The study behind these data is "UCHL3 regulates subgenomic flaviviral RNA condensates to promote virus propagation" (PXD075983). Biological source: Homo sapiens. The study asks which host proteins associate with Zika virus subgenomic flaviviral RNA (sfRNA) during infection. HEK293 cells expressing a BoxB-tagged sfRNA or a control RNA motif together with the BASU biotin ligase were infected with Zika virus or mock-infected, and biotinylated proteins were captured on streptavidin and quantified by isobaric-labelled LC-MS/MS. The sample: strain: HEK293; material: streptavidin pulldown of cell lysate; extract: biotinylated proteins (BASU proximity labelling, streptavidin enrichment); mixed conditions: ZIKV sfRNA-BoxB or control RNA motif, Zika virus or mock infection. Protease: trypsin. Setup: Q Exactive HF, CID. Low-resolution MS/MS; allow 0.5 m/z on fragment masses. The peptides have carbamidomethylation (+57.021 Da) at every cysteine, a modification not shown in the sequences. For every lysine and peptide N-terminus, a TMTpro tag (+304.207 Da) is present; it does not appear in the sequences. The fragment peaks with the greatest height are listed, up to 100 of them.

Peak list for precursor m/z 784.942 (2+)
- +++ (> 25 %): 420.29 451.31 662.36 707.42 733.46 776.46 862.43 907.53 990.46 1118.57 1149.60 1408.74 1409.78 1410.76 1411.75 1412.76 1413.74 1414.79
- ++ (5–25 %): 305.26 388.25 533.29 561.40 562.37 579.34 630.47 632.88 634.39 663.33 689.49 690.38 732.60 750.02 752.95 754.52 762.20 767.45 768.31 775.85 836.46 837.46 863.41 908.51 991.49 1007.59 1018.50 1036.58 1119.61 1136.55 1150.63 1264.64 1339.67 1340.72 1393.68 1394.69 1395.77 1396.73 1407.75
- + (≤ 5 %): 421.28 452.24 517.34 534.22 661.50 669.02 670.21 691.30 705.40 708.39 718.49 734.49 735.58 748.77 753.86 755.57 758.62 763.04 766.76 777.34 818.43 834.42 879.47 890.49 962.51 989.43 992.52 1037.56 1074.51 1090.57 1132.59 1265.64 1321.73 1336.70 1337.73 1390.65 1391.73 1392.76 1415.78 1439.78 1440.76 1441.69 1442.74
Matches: {"DLEAEQQK": "almost certain"}
Calculated mass: 1567.8703 Da | Intensity explained: 53% | Backbone bonds with an ion: 7 of 7 | Organism: Homo sapiens | Residues whose order the peaks leave open: none
Labelled peaks: b1 = 420.29, b1+i = 421.28, y1 = 451.31, y1+i = 452.24, b2 = 533.29, b2+i = 534.22, y2-H2O = 561.40, y2-NH3 = 562.37, y2 = 579.34, a3 = 634.39, b3 = 662.36, b3+i = 663.33, y3-H2O = 689.49, y3-NH3 = 690.38, y3-NH3+i = 691.30, a4 = 705.40, y3 = 707.42, y3+i = 708.39, b4 = 733.46, b4+i = 734.49, precursor-H2O²⁺ = 775.85, y4-H2O = 818.43, a5 = 834.42, y4 = 836.46, y4+i = 837.46, b5 = 862.43, b5+i = 863.41, y5-NH3 = 890.49, y5 = 907.53, y5+i = 908.51, a6 = 962.51, b6 = 990.46, b6+i = 991.49, y6-H2O = 1018.50, y6 = 1036.58, y6+i = 1037.56, a7 = 1090.57, b7 = 1118.57, b7+i = 1119.61, y7-NH3 = 1132.59, y7 = 1149.60, y7+i = 1150.63